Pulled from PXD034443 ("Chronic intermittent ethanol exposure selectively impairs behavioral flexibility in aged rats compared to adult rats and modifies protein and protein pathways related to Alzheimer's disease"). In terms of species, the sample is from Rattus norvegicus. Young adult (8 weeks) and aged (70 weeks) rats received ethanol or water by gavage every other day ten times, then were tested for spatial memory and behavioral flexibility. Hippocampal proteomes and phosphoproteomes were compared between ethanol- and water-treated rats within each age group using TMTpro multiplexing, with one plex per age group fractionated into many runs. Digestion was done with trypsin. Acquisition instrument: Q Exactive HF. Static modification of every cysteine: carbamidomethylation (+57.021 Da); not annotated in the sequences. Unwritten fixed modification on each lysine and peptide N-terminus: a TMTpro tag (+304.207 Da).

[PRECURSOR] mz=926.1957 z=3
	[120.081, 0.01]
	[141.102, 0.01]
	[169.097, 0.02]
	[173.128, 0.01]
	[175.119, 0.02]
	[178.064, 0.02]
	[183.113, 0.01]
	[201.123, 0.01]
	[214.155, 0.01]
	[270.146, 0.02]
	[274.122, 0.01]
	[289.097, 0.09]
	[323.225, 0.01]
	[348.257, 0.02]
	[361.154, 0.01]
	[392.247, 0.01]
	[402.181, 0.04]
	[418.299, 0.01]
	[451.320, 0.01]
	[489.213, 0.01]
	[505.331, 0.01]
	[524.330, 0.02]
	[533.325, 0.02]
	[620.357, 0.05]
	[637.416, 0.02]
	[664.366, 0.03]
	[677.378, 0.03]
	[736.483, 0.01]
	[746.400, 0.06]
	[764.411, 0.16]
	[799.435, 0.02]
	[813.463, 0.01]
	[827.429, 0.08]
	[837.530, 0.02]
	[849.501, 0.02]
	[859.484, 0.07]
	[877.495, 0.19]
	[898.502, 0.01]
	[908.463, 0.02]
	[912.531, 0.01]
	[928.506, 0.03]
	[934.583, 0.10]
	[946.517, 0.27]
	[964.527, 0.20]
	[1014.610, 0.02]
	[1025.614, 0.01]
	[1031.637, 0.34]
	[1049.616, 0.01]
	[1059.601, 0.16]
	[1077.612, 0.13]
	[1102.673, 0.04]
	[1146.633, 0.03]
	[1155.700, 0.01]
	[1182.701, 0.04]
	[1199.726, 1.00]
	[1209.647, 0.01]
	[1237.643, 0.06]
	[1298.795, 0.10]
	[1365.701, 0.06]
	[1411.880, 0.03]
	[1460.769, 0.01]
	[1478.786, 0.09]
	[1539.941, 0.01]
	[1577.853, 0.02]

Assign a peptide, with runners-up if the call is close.
SLDGSISLCQLVPAPPTVLHVLR [99%]

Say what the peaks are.
y1 +R = 175.12; y4 +HVL = 524.33; y5 +L = 637.42; y6 +V = 736.48; y7 +T = 837.53; y8 +P = 934.58; y9 +P = 1031.64; y10 +A = 1102.67; y11 +P = 1199.73; y12 +V = 1298.80; y13 +L = 1411.88; y14 +Q = 1539.94; b1 +S = 392.25; b2 +L = 505.33; b3 +D = 620.36; b4 +G = 677.38; b5 +S = 764.41; b6 +I = 877.50; b7 +S = 964.53; b8 +L = 1077.61; b9 +C = 1237.64; b10 +Q = 1365.70; b11 +L = 1478.79; b12 +V = 1577.85; y9-NH3 = 1014.61; y11-NH3 = 1182.70; b5-H2O = 746.40; b6-H2O = 859.48; b7-H2O = 946.52; b8-H2O = 1059.60; b11-H2O = 1460.77; a6 = 849.50; a8 = 1049.62; a9 = 1209.65; PA-CO internal = 141.10; PA internal = 169.10; SI-CO internal = 173.13; SI-H2O internal = 183.11; SI internal = 201.12; LC internal = 274.12; CQ internal = 289.10; SLC internal = 361.15; LCQ internal = 402.18; SLCQ internal = 489.21

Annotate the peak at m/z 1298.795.
The peak at m/z 1298.795 is the ion y12, which here means the last 12 residues (VPAPPTVLHVLR), charge 1+.

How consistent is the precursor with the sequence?
The error is +0.4 ppm relative to the theoretical m/z of 926.1953.

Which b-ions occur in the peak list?
b1, b2, b3, b4, b5, b6, b7, b8, b9, b10, b11 and b12.